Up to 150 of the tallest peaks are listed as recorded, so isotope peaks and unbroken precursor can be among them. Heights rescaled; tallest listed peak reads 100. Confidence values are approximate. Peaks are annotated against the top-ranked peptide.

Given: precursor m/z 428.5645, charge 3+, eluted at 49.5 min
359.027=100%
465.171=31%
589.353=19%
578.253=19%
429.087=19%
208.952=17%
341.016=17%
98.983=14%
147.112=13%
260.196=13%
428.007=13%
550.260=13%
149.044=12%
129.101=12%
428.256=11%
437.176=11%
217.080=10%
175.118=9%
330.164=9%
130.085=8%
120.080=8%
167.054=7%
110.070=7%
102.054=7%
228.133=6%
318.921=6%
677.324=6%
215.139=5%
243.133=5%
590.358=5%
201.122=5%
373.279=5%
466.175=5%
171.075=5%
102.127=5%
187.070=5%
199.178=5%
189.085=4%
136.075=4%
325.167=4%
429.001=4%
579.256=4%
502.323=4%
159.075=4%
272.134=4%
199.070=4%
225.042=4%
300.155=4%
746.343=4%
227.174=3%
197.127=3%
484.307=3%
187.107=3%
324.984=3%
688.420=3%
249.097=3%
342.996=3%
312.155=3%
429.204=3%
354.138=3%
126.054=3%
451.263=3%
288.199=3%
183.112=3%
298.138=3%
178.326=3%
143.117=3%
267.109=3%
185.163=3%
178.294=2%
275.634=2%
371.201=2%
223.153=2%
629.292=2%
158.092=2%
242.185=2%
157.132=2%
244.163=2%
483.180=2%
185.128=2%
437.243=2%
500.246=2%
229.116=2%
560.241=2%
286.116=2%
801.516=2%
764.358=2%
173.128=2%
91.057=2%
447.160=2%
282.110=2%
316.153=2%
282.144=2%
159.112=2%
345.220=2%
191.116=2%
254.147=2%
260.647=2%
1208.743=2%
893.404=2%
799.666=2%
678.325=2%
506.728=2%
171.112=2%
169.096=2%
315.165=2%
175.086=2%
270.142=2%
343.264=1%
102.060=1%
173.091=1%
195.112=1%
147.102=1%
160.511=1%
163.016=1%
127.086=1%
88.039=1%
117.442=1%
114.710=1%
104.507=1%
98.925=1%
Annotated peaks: 147.112: y(1) +K, 260.196: y(2) +L, 373.279: y(3) +I, 502.323: y(4) +E, 589.353: y(5) +S, 688.420: y(6) +V, 217.080: b(2) +ES, 483.180: b(4) +EH, 129.101: y(1)-H2O, 130.085: y(1)-NH3, 242.185: y(2)-H2O, 484.307: y(4)-H2O, 199.070: b(2)-H2O, 465.171: b(4)-H2O, 578.253: b(5)-H2O, 677.324: b(6)-H2O, 764.358: b(7)-H2O, 893.404: b(8)-H2O, 102.054: a(1), 189.085: a(2), 312.155: int(SEI-H2O), 330.164: int(SEI), 354.138: int(SEH), 110.070: imm H, 466.175: b(4)-H2O isotope, 579.256: b(5)-H2O isotope, 590.358: y(5) isotope, 678.325: b(6)-H2O isotope
Putative peptide: ESEHIVSEILK, probability 0.99
Modifications: none
Chemical formula: C56H94N14O20
Calculated mass: 1282.6769 Da
Precursor error: -4.1 ppm
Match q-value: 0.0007
Neutral mass: 1282.672 Da
Order not fixed by the main ion series: E1-S2, E3-H4

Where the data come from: organism=Methanococcus maripaludis. Conditions of this sample: material: Strep-Tactin affinity-purified protein complexes. Cleaved with trypsin. Spectra from Orbitrap Fusion Lumos.